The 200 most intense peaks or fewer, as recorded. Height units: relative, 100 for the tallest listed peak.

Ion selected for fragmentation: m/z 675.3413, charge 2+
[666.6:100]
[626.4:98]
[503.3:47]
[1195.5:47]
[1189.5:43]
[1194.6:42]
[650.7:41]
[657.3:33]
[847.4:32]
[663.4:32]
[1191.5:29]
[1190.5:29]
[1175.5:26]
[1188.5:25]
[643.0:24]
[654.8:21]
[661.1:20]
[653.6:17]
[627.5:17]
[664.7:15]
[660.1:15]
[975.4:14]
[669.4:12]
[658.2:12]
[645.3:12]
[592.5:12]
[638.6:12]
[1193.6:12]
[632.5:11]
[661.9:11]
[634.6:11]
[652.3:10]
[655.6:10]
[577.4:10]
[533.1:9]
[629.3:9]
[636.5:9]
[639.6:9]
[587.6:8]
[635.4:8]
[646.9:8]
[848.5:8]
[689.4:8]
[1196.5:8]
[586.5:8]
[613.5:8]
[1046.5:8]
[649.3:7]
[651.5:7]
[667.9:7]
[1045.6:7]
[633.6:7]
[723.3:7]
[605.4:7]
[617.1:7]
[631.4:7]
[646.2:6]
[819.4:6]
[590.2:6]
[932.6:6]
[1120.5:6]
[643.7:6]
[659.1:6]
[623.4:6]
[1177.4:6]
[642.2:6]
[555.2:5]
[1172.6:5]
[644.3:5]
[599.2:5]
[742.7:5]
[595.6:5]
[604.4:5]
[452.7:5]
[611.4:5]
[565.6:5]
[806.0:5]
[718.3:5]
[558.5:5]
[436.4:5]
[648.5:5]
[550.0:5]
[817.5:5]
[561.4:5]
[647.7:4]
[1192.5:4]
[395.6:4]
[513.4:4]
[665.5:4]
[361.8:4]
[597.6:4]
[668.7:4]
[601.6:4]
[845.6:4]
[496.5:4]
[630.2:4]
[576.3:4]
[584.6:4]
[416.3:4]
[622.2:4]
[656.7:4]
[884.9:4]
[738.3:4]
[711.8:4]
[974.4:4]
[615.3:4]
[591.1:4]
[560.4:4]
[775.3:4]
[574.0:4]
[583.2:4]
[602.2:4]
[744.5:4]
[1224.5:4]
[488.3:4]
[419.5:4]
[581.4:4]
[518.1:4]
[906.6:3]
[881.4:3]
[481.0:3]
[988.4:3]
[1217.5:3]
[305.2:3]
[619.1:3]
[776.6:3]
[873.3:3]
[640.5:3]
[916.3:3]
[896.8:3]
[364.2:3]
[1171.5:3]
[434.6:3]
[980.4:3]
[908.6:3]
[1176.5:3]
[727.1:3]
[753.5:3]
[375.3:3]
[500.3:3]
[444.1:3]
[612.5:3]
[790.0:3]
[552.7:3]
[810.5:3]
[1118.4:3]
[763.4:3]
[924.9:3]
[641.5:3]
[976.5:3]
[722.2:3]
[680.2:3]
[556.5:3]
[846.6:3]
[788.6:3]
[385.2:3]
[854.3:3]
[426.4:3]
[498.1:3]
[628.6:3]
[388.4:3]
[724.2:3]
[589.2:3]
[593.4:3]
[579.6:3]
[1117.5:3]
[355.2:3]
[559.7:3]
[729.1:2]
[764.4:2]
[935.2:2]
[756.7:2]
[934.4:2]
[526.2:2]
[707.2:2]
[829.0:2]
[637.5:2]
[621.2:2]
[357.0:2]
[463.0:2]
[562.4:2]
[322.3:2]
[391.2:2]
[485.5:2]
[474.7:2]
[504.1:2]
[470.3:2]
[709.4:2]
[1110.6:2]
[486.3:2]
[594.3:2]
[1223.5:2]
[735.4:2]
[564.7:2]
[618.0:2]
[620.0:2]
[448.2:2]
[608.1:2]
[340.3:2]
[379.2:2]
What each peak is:
ion	m/z
y3	375.3
a2	391.2
y5	503.3
y5 iso1	504.1
b3	533.1
b4-NH3	644.3
parent-H2O++	666.6
y7	689.4
b5	718.3
b6	847.4
b6 iso1	848.5
b8	975.4
b8 iso1	976.5
b9	1046.5
b10	1175.5
b10 iso1	1176.5
Top hit: (tmtpro)-GGNQGEGAAER
Confidence in the match: firm, 99%
Lower-ranked matches: nothing close
PTMs: a TMTpro tag on the N-terminus; Calculated monoisotopic mass: 1348.6656 Da; Error: +1.8 ppm; Explained intensity: 18%; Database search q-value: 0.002; Residues whose order the peaks leave open: G1-N3, G7-A8

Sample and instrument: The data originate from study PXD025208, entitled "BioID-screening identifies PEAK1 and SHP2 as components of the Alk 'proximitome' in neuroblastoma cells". The material is from Homo sapiens. The study used BioID proximity labelling to identify proteins near the receptor tyrosine kinase ALK in neuroblastoma cells. Cells expressing inducible ALK-BirA* fusions were stimulated with ALKAL ligands with or without the ALK inhibitor lorlatinib. Biotinylated proteins were pulled down and quantified by TMT multiplexing. Sample conditions: strain: neuroblastoma cell line expressing inducible ALK-BirA*; material: cells; extract: streptavidin pull-down of biotinylated proteins. The enzyme used for digestion was trypsin. MS instrument: Orbitrap Fusion Lumos | fragmentation: CID. Low-resolution MS/MS; allow 0.5 m/z on fragment masses.